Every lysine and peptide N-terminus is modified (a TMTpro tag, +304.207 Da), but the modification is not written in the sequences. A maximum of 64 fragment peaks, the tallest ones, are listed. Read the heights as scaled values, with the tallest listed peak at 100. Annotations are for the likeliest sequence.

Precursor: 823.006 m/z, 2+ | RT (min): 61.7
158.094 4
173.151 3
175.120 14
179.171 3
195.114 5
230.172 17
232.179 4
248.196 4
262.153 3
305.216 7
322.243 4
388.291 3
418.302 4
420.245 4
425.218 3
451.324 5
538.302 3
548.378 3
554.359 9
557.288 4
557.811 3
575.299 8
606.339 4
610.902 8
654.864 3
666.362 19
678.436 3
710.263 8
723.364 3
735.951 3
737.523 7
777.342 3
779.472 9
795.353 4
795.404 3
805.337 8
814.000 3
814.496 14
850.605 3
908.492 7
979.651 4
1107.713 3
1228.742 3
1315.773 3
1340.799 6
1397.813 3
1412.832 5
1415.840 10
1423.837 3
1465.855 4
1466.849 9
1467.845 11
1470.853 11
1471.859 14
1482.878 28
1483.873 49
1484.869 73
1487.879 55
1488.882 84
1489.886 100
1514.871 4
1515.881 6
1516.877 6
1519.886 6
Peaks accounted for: y1-NH3 (158.094), y1 (175.120), y2 (262.153), tag ion (305.216), y3 (425.218), y4 (538.302), b4²⁺ (554.359), b5²⁺ (610.902), y5 (666.362), b7²⁺ (735.951), b1 (737.523), y6 (795.404), parent-H2O²⁺ (814.000), parent-NH3²⁺ (814.496), b2 (850.605), y7 (908.492), b3 (979.651), b4 (1107.713)
Peptide call: KLEQLYSR
ID confidence: 0.99
Intensity explained: 16% | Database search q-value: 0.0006 | Precursor neutral mass: 1643.997 Da

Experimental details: The sample was sourced from Mus musculus. Experimental condition: run type: fraction series; material: neocortex; fraction: basic pH fraction 20. Digestion of the proteins employed trypsin. Spectra were recorded on Orbitrap Exploris 480 using HCD fragmentation.